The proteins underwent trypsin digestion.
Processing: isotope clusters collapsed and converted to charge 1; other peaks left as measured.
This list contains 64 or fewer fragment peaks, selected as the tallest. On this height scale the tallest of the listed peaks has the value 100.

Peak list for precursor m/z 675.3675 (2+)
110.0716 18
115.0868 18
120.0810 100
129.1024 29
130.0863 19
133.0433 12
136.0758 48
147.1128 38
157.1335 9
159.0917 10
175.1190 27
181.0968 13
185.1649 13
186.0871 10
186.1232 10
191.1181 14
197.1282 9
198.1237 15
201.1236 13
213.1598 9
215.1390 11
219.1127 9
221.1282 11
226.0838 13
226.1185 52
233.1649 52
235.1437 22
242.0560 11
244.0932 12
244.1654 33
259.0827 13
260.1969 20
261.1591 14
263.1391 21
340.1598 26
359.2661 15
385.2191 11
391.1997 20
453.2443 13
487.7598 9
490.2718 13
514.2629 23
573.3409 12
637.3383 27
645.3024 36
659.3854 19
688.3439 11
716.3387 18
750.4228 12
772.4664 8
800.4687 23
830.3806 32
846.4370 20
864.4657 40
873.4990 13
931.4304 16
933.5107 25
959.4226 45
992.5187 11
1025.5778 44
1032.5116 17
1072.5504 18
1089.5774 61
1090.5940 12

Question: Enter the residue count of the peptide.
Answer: A total of 11 residues.

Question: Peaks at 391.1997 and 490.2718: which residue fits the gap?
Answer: Gap 99.0721: valine (V), residue mass 99.0684.

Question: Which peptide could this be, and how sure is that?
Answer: IFPQNIFVM[Oxidation]PK
Reliability: 99%

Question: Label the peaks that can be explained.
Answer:
y1 +K	147.1128
y2 +P	244.1654
y3 +M[Oxidation]	391.1997
y4 +V	490.2718
y5 +F	637.3383
y6 +I	750.4228
y7 +N	864.4657
y8 +Q	992.5187
y9 +P	1089.5774
b2 +IF	261.1591
y1-H2O	129.1024
y1-NH3	130.0863
y5-CH4SO	573.3409
y7-CH4SO	800.4687
y9-CH4SO	1025.5778
y9-NH3	1072.5504
a2	233.1649
internal PQN	340.1598
internal PQNI	453.2443
imm F	120.0810

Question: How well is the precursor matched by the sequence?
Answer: Calculated m/z: 675.3679; error: -0.7 ppm.